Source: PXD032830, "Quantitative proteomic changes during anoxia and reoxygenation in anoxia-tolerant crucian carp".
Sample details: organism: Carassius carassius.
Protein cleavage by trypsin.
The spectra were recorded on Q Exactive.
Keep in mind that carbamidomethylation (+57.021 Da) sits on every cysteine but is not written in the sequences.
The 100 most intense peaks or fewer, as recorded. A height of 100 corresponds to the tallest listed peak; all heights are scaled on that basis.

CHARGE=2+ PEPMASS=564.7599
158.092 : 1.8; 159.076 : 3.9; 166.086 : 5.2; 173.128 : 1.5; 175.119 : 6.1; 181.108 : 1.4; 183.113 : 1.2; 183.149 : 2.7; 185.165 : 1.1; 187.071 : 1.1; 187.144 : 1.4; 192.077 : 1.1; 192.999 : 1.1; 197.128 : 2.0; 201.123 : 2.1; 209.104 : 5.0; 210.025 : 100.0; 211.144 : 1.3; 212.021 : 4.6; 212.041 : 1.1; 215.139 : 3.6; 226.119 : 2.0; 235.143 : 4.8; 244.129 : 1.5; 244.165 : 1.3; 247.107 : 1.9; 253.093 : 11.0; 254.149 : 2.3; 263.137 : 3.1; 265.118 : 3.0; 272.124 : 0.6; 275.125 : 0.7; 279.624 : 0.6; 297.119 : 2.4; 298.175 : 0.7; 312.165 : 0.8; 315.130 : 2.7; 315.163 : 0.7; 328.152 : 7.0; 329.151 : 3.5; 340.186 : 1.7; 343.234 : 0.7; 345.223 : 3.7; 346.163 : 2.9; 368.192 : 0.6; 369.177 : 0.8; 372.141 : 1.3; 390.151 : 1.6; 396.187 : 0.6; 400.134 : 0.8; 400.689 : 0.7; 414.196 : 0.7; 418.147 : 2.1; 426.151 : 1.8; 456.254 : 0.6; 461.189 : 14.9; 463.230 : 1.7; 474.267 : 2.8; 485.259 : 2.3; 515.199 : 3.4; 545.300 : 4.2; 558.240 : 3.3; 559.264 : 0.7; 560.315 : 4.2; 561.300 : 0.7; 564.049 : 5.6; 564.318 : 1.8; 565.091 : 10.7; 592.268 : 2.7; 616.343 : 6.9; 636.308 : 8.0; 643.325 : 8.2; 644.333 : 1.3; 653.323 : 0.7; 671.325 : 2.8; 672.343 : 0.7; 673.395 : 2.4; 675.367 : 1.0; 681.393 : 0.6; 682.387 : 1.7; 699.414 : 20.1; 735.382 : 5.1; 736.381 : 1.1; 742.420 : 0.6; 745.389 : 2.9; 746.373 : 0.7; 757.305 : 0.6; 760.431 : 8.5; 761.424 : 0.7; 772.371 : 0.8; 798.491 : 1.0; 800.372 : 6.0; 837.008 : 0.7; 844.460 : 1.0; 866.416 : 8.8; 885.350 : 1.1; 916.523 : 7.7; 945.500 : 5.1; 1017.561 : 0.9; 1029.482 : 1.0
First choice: AHHDPIEYF
Match confidence: 0.90
Mods: none
Cleavages seen: 7 of 8
Residues whose order the peaks leave open: A1-H2
Explained peaks: y1 166.086, a2 181.108, b2 209.104, b5++ 279.624, b3-H2O 328.152, y2 329.151, b3 346.163, b7++ 400.689, b4 461.189, b5 558.240, b6-H2O 653.323, b6 671.325, a7 772.371, b7 800.372